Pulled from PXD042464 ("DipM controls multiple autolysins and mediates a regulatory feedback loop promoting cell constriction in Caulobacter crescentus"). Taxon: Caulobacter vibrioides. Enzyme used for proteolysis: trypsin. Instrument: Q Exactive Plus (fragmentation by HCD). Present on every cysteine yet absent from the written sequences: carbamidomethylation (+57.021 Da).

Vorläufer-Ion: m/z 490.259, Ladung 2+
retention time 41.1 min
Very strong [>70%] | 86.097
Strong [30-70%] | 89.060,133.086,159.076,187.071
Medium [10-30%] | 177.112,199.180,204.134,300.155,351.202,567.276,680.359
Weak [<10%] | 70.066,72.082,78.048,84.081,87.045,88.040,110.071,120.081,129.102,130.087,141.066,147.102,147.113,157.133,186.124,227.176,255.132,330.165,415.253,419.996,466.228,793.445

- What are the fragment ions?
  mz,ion
86.097,imm. L/I
187.071,b2
159.076,a2
567.276,y5
680.359,y6
351.202,y3
204.134,y2
300.155,b3
199.180,LL-CO internal
466.228,y4
129.102,y1-H2O
793.445,y7
147.113,y1
120.081,imm. F
84.081,imm. K-NH3
88.040,a1
330.165,LTD internal
186.124,y2-H2O
227.176,LL internal
130.087,y1-NH3

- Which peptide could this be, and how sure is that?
  1) DALLTDFGK	secure, 99%

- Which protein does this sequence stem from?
  Ribonucleoside-diphosphate reductase (CCNA_03607, A0A0H3CC10), residues 43 to 51.

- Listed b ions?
  b2 and b3.

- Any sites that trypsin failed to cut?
  No missed sites.

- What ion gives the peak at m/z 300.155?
  m/z 300.155 is b3: the first 3 residues (DAL), charge 1+.